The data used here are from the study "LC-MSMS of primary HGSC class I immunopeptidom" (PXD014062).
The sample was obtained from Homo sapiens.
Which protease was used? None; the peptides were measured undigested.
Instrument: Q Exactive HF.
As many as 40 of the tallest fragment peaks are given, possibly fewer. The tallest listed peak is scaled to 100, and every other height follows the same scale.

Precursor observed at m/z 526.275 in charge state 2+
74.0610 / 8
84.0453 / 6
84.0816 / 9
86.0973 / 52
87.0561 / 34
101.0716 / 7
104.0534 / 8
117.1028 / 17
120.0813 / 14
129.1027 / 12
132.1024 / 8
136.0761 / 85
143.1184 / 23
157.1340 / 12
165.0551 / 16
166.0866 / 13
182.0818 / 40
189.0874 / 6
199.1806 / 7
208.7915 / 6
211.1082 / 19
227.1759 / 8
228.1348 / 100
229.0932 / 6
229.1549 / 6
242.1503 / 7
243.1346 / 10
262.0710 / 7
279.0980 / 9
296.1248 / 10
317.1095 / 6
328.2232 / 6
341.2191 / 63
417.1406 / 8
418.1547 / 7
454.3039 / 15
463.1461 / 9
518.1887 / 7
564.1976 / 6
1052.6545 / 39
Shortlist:
- VQIITSNNY	high
Formula: C46H74N12O16 | Backbone bonds with an ion: 5 of 8 | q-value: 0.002 | Protein's organism: Homo sapiens | Precursor neutral mass: 1050.535 Da
Identified fragments: {"y1": 182.0818, "y2": 296.1248, "b2": 228.1348, "b3": 341.2191, "b4": 454.3039, "y2-NH3": 279.0980, "b2-NH3": 211.1082, "int TS": 189.0874, "int II-CO": 199.1806, "int II": 227.1759, "int NN": 229.0932, "int QI": 242.1503, "int IIT": 328.2232, "Imm-T": 74.0610, "Imm-Q-NH3": 84.0453, "Imm-L/I": 86.0973, "Imm-N": 87.0561, "Imm-Q": 101.0716, "Imm-Y": 136.0761}